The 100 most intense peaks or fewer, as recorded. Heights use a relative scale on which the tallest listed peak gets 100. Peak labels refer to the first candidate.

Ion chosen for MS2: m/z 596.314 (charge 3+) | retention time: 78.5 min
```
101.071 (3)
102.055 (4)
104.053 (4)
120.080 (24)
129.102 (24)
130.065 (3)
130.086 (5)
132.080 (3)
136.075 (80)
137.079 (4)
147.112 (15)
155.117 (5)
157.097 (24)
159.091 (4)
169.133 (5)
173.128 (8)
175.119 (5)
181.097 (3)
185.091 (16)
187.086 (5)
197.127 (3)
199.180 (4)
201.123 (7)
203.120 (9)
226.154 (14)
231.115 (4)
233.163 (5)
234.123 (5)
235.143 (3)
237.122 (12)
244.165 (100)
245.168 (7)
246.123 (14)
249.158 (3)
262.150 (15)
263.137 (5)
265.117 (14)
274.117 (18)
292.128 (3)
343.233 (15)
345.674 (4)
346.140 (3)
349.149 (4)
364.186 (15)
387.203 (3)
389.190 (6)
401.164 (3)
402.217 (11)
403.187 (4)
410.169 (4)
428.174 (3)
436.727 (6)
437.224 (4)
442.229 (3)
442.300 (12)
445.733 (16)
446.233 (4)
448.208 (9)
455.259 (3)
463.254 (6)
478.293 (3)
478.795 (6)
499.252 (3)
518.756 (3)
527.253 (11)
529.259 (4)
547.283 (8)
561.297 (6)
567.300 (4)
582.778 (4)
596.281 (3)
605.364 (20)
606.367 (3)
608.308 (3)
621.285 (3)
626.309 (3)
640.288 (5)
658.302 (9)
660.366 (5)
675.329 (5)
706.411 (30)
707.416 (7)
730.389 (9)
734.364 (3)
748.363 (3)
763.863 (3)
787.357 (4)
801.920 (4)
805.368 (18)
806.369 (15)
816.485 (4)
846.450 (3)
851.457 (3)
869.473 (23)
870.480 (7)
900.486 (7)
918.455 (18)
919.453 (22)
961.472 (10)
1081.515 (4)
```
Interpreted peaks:
ion	m/z
y1	147.112
y2	244.165
y3	343.233
y4	442.300
y5	605.364
y6	706.411
y7	869.473
y13++	801.920
y14+++	567.300
b2	185.091
b4	401.164
b5	529.259
b6	658.302
b7	805.368
b7++	403.187
b8	918.455
b9	1081.515
y1-H2O	129.102
y1-NH3	130.086
y2-H2O	226.154
y7-H2O	851.457
b6-H2O	640.288
b7-H2O	787.357
b10-H2O++	582.778
a2	157.097
internal VP-CO	169.133
internal VP	197.127
internal YV-CO	235.143
internal YT-CO	237.122
internal YV	263.137
internal YT	265.117
internal TYV	364.186
internal PTDK	442.229
internal TYVV	463.254
imm. E	102.055
imm. F	120.080
imm. Y	136.075
imm. Y isotope	137.079
y2 isotope	245.168
y5 isotope	606.367
y6 isotope	707.416
b7 isotope	806.369
y7 isotope	870.480
Peptide matches:
1. SPTDKEFLYTYVVPK | 0.99
Modified residues: none; Formula: C85H127N17O25; Calculated mass: 1785.9189 Da; Species: Marchantia polymorpha; Precursor neutral mass: 1785.920 Da; Residues whose order the peaks leave open: T3-D4

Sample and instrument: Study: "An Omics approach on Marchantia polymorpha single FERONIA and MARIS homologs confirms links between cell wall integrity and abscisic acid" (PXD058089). The sample material stems from Marchantia polymorpha. Protease for the digest: trypsin. Data were collected with HCD fragmentation on Q Exactive Plus.